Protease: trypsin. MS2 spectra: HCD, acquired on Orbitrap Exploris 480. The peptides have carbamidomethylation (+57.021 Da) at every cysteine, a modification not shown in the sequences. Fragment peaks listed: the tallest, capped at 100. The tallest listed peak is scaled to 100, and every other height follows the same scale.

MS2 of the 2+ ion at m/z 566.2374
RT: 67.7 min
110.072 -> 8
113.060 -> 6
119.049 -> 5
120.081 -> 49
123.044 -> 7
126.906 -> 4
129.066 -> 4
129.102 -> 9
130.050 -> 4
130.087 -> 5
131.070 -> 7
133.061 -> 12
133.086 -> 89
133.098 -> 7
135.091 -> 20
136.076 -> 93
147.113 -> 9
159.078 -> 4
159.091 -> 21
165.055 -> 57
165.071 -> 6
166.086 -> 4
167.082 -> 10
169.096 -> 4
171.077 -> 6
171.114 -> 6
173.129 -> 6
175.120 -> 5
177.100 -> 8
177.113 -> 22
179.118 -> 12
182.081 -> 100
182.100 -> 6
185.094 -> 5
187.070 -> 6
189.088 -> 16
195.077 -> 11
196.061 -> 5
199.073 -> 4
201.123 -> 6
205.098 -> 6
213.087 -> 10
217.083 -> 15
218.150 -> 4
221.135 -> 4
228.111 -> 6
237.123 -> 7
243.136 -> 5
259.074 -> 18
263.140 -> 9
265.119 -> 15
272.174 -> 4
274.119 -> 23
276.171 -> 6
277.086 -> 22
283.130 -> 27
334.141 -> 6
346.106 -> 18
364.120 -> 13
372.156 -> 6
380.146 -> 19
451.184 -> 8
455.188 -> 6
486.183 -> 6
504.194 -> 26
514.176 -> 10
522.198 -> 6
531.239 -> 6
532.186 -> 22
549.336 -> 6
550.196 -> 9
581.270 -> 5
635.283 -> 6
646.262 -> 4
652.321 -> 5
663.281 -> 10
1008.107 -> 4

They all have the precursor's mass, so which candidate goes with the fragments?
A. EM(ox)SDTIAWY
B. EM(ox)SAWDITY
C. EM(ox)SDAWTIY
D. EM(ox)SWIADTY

It's D: EM(ox)SWIADTY. Match counts for b and y ions: 3 for A, 4 for B, 3 for C and 6 for D.

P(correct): 99%
Peaks accounted for: [(136.076, "Imm-Y"), (159.091, "Imm-W"), (182.081, "y1"), (213.087, "b2-CH4SO"), (259.074, "b2-H2O"), (265.119, "y2-H2O"), (277.086, "b2"), (283.130, "y2"), (346.106, "b3-H2O"), (364.120, "b3"), (380.146, "y3-H2O"), (451.184, "y4-H2O"), (522.198, "a4"), (532.186, "b4-H2O"), (550.196, "b4"), (635.283, "a5"), (663.281, "b5")]